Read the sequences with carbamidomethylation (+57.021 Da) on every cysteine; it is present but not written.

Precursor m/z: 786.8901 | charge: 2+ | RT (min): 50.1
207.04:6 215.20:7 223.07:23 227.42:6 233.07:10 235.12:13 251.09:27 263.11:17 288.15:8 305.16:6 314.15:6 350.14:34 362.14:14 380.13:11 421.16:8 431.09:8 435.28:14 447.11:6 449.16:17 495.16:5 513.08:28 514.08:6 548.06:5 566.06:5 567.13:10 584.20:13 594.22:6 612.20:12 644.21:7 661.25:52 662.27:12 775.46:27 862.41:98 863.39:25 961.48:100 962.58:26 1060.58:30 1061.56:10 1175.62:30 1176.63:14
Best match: YSFDVVSNPEFLR (0.99)
PTMs: none
Theoretical neutral mass: 1571.7620 Da
Share of listed intensity explained: 78%
Bonds covered: 9 of 12
Protein match: UDP-glucose 6-dehydrogenase TuaD (tuaD, O32271)
Position in protein: 143-155
Order not shown by the fragments: Y1-S2, P9-E10, L12-R13
Ion assignments: 961.48 y8 | 862.41 y7 | 661.25 y5 | 1060.58 y9 | 1175.62 y10 | 513.08 b4 | 251.09 b2 | 775.46 y6 | 962.58 y8 iso1 | 863.39 y7 iso1 | 223.07 a2 | 435.28 y3 | 1176.63 y10 iso1 | 584.20 a5 | 662.27 y5 iso1 | 612.20 b5 | 380.13 b3-H2O | 1061.56 y9 iso1 | 233.07 b2-H2O | 288.15 y2 | 644.21 y5-NH3 | 594.22 b5-H2O | 514.08 b4 iso1 | 495.16 b4-H2O

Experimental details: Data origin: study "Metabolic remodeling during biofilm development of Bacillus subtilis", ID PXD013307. Sample origin: Bacillus subtilis subsp. subtilis NCIB 3610 = ATCC 6051 = DSM 10. The digestion used trypsin. Fragmentation: HCD. Fragment tolerance: 0.5 m/z.